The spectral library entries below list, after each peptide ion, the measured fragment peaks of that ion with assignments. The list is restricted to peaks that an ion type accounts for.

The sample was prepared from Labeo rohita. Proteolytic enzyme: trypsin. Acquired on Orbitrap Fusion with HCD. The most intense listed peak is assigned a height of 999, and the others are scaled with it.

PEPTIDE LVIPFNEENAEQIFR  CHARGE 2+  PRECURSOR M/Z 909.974
1493.68	999 (y12)
213.16	860 (b2)
747.35	854 (y12++)
1249.56	422 (y10)
185.16	365 (a2)
217.13	340 (int(PF-CO))
1006.48	265 (y8)
877.44	223 (y7)
245.13	218 (int(PF))
803.89	215 (y13++)
738.84	204 (y12-NH3++)
1135.52	199 (y9)
359.17	177 (int(PFN))
322.18	154 (y2)
175.12	149 (y1)
1396.63	136 (y11)
692.37	119 (y5)
563.33	117 (y4)
488.21	113 (int(PFNE))
763.40	104 (y6)
435.27	82 (y3)
326.24	79 (b3)
Chance of being right: 0.99

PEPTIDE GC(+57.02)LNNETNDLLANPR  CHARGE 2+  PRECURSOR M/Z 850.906
1013.53	999 (y9)
272.17	982 (y2)
457.25	837 (y4)
386.21	735 (y3)
218.06	707 (b2)
912.48	526 (y8)
1142.57	519 (y10)
1256.61	478 (y11)
570.33	431 (y5)
1370.65	411 (y12)
683.41	347 (y6)
244.09	317 (int(NE))
798.44	244 (y7)
175.12	235 (y1)
1353.62	186 (y12-NH3)
331.14	150 (b3)
1124.56	105 (y10-H2O)
Chance of being right: 0.99

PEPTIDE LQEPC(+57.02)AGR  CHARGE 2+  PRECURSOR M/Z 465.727
560.26	999 (y5)
689.30	513 (y6)
242.15	346 (b2)
175.12	281 (y1)
225.12	180 (b2-NH3)
280.63	174 (y5++)
800.33	171 (y7-NH3)
102.05	161 (imm. E)
671.28	95 (y6-H2O)
129.06	68 (int(AG))
232.14	68 (y2)
463.21	65 (y4)
303.17	62 (y3)
400.18	57 (y7-H2O++)
371.19	55 (b3)
101.07	53 (imm. Q)
Chance of being right: 0.99

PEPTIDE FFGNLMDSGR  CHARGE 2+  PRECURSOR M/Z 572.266
120.08	999 (imm. F)
849.38	782 (y8)
267.15	497 (a2)
565.24	328 (y5)
319.17	192 (y3)
678.32	149 (y6)
996.45	144 (y9)
175.12	128 (y1)
295.14	122 (b2)
434.20	107 (y4)
792.36	82 (y7)
200.14	81 (int(NL-CO))
832.35	80 (y8-NH3)
228.13	59 (int(NL))
Chance of being right: 0.99

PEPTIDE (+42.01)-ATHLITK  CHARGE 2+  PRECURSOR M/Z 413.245
352.16	999 (b3)
129.10	842 (y1-H2O)
465.24	764 (b4)
147.11	599 (y1)
248.16	575 (y2)
130.08	554 (y1-NH3)
110.07	553 (imm. H)
306.19	364 (y5++)
578.32	292 (b5)
474.32	280 (y4)
356.72	269 (y6++)
239.11	247 (int(TH))
251.15	233 (int(HL))
334.15	229 (b3-H2O)
611.38	206 (y5)
361.24	181 (y3)
230.15	158 (y2-H2O)
324.16	158 (a3)
712.42	132 (y6)
114.05	126 (b1)
364.23	126 (int(HLI))
223.15	117 (int(HL-CO))
215.14	115 (int(IT))
404.23	108 (parent-H2O++)
437.24	95 (a4)
447.23	86 (b4-H2O)
187.10	78 (a2)
197.13	72 (int(IT-H2O))
661.35	65 (b6-H2O)
Chance of being right: 0.99